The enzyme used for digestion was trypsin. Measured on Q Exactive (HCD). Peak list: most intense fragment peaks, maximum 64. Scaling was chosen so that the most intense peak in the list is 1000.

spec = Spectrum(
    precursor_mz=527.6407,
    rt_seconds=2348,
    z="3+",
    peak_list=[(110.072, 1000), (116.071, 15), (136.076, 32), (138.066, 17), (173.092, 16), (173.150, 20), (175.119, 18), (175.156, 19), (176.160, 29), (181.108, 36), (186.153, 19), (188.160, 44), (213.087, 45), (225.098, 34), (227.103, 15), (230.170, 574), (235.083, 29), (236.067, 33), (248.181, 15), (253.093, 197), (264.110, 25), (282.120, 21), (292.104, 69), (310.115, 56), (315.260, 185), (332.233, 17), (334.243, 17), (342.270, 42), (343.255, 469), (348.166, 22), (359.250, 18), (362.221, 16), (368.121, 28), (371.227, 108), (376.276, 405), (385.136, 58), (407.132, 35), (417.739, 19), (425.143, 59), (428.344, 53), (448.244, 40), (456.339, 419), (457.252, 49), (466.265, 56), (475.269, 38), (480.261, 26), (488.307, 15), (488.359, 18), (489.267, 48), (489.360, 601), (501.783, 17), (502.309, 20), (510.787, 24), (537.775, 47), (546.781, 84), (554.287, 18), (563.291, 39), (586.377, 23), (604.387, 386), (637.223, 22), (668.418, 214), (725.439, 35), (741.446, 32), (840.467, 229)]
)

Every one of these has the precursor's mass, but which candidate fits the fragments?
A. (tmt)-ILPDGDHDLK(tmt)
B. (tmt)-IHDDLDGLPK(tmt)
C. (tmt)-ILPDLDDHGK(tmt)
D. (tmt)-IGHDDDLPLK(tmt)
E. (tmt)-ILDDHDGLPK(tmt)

Choice A, (tmt)-ILPDGDHDLK(tmt). Compare the matched b and y ions: 14 for A, 2 for B, 6 for C, 4 for D and 4 for E.

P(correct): 99%
Interpreted peaks: 110.072 H immonium; 213.087 int PD; 225.098 int DH-28; 230.170 tag ion; 253.093 int DH; 310.115 int GDH; 315.260 a_1; 343.255 b_1; 359.250 y_1-17; 362.221 y_4-18^2; 368.121 int DHD; 371.227 y_4^2; 376.276 y_1; 385.136 int PDGD; 425.143 int DGDH; 428.344 a_2; 448.244 y_6-18^2; 456.339 b_2; 457.252 y_6^2; 480.261 b_7-18^2; 489.267 b_7^2; 489.360 y_2; 537.775 b_8-18^2; 546.781 b_8^2; 554.287 y_8-18^2; 563.291 y_8^2; 586.377 y_3-18; 604.387 y_3; 637.223 int PDGDHD; 668.418 b_4; 725.439 b_5; 741.446 y_4; 840.467 b_6